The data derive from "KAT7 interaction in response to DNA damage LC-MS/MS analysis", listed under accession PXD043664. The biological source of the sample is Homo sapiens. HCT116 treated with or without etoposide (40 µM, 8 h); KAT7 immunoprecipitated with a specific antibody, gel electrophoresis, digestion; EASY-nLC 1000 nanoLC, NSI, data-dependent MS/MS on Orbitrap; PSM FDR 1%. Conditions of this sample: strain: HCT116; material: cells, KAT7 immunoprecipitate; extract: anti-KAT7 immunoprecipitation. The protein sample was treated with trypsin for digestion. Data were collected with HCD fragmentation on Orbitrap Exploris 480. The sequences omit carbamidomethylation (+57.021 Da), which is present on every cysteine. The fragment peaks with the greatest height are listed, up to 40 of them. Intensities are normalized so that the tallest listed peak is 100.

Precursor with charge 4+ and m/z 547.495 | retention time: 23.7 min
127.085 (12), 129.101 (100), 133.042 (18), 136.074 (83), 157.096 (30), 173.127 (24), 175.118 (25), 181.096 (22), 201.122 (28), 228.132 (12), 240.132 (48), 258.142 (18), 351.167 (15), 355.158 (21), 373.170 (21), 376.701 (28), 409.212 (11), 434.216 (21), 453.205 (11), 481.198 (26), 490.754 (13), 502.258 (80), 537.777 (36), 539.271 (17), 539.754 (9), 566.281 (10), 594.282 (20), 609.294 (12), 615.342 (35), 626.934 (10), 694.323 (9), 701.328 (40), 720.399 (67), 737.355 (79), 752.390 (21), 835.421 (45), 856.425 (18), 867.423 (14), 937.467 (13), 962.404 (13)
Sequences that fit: {"YQQEDHPDIVTCPEHYR": "about even, 60%"}
Identified fragments:
133.042	imm C(cam)
136.074	imm Y
175.118	y1+
351.167	y5++
701.328	y5+
962.404	y7+